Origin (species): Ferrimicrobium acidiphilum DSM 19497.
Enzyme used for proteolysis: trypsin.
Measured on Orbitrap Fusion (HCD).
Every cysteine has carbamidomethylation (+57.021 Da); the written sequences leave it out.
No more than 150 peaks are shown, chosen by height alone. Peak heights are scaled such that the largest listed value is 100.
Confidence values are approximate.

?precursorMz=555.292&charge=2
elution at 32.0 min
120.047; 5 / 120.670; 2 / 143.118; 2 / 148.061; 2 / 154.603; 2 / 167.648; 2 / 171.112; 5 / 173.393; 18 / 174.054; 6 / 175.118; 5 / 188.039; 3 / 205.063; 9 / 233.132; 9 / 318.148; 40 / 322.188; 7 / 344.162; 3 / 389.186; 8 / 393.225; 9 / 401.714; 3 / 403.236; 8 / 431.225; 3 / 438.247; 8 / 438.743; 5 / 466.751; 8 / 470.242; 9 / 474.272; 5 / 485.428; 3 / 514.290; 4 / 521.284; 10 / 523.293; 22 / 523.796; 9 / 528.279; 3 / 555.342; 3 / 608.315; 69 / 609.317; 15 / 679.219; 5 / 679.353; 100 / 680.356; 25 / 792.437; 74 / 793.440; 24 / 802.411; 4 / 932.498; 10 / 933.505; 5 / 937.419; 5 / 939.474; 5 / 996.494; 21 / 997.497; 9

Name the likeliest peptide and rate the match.
LGM[+15.9949]LASQAFR - confident, 99%

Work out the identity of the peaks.
| m/z | ion |
|---|---|
| 679.353 | y6 |
| 792.437 | y7 |
| 608.315 | y5 |
| 318.148 | b3 |
| 680.356 | y6 13C |
| 793.440 | y7 13C |
| 523.293 | p-CH4SO²⁺ |
| 996.494 | y9 |
| 609.317 | y5 13C |
| 932.498 | y9-CH4SO |
| 521.284 | y4 |
| 205.063 | internal-GM[+15.9949] |
| 997.497 | y9 13C |
| 523.796 | p-CH4SO²⁺ 13C |
| 393.225 | y3 |
| 470.242 | y8²⁺ |
| 389.186 | internal-GM[+15.9949]LA |
| 322.188 | y2 |
| 171.112 | b2 |
| 939.474 | y8 |
| 175.118 | y1 |
| 933.505 | y9-CH4SO 13C |
| 143.118 | a2 |

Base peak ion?
mz=679.353; ion=y6; description=the last 6 residues (ASQAFR), charge 1+

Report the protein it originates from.
DUF885 domain-containing protein (FEAC_05090, A0A0D8FX93), residues 431 to 440.

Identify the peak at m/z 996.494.
m/z 996.494 is assigned as y9, that is, the last 9 residues (GMLASQAFR), charge 1+.